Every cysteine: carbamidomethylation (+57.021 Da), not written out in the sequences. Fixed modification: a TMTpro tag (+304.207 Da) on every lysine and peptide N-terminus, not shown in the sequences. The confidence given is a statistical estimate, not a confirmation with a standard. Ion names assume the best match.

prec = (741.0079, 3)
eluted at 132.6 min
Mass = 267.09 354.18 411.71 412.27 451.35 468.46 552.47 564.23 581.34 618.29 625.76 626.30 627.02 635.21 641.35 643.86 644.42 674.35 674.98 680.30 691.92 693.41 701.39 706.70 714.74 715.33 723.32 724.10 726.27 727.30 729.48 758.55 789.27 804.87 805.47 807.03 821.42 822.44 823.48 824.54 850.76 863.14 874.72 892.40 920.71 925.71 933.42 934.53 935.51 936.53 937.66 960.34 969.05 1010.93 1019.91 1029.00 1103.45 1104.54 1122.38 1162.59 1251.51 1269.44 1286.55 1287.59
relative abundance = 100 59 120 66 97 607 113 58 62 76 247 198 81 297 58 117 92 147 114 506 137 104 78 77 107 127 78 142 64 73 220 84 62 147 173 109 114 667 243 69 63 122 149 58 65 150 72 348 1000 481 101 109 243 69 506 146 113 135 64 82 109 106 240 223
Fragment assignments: 267.09 y2; 354.18 y3; 468.46 b5++; 564.23 b2; 581.34 b7++; 674.35 b8++; 693.41 b3; 804.87 b10++; 822.44 b4; 823.48 b4 iso1; 925.71 b13-H2O++; 934.53 b13++; 935.51 b5; 936.53 b5 iso1; 969.05 b14-H2O++; 1019.91 b15-H2O++; 1286.55 y11; 1287.59 y11 iso1
Match: CVEELPEWNFDGSSTF
Conf.: 0.90
PTMs: only the fixed ones; Elemental formula: C93[13C]7H142N20[15N]2O33S; Mass error: +0.6 ppm; Backbone bonds with an ion: 9 of 15; Neutral mass: 2220.002 Da

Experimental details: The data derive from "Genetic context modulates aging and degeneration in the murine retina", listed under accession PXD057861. The specimen is from Mus musculus. The sample: material: retina; mixed conditions: nine mouse strains at 4, 12 and 18 months, both sexes, plus pooled carrier channel. Digestion was done with trypsin. Spectra were acquired by CID fragmentation; the instrument was Orbitrap Eclipse. Fragment masses are of low resolution, good to about 0.5 m/z.